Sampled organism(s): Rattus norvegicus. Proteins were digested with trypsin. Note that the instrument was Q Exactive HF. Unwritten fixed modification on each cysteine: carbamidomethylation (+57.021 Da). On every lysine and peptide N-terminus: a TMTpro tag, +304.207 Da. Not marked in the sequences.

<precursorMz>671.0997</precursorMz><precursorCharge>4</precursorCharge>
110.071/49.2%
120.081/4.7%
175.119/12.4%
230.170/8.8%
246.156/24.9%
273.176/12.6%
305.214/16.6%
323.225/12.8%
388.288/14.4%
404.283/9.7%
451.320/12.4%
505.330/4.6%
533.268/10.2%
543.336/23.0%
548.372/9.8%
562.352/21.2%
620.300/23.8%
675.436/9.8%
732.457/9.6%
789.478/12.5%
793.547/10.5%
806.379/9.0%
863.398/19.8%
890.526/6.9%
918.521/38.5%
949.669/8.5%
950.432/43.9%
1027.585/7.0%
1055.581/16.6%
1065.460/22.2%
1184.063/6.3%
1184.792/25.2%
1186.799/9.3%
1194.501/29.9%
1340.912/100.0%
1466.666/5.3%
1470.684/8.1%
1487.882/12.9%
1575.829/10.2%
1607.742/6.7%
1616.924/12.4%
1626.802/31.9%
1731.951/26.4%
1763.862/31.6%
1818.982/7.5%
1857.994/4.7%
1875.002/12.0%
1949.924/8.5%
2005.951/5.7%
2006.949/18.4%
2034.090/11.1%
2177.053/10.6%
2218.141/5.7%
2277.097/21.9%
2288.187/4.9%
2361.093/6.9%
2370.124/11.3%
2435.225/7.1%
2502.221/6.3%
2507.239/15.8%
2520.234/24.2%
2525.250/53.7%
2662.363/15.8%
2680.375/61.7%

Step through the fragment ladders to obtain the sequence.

Precursor m/z 671.0997 at 4+ works out to 2680.370 Da neutral mass.

y series from the C-terminal end, starting value H2O + H+ (19.018):
y1 175.119: +156.101 = R
y2 246.156: +71.037 = A
y? 533.268: +287.112 = tentatively T + W, order unknown
y? 620.300: +87.032 = S
y? 806.379: +186.079 = W
y? 863.398: +57.019 = G
y? 950.432: +87.034 = S
y? 1065.460: +115.028 = D
y? 1194.501: +129.041 = E
y? 1626.802: +432.301 = K(+304.21)
y? 1763.862: +137.060 = H
y? 1949.924: +186.062 = tentatively W, or A + D, or E + G, order unknown
y? 2006.949: +57.025 = G
y? 2177.053: +170.104 = tentatively A + V, or G + L/I, order unknown
Intact peptide (MH+) less the final y ion: 504.32 = tentatively L/I + S, or T + V, after taking off the terminal +304.21, order unknown

The b ions, taken from the N-terminus, build up from a proton (1.007):
b1 404.283: +403.276 = V with the terminal +304.21
b2 505.330: +101.047 = T
b3 562.352: +57.022 = G
b4 675.436: +113.084 = L/I
b5 732.457: +57.021 = G
b6 789.478: +57.021 = G
b7 918.521: +129.043 = E
b8 1055.581: +137.060 = H
b9 1487.882: +432.301 = K(+304.21)
b10 1616.924: +129.042 = E
b11 1731.951: +115.027 = D
b12 1818.982: +87.031 = S

Reading, N- to C-terminus: VTGLGGEHKEDSGWS(287.112 Da)AR (unresolved stretches are given as masses). L stands for leucine or isoleucine, which have the same mass.

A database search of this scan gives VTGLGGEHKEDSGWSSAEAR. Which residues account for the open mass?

SAE accounts for the 287.112 gap (calc. 287.112).
Calculated mass 2680.370 Da; observed 2680.370 Da.

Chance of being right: 99%
Explained peaks: imm. H (110.071), y9 (950.432), b7 (918.521), y12 (1626.802), y13 (1763.862), y11 (1194.501), b11 (1731.951), y2 (246.156), y6 (620.300), y10 (1065.460), b3 (562.352), y8 (863.398), y16 (2006.949), tag ion (305.214), b8 (1055.581), b9 (1487.882), b6 (789.478), y1 (175.119), b10 (1616.924), y18 (2177.053), y5 (533.268), b4 (675.436), b1 (404.283), b5 (732.457), y7 (806.379), y15 (1949.924), b12 (1818.982), a8 (1027.585), a7 (890.526), b16-H2O (2218.141), b13-H2O (1857.994), b2 (505.330)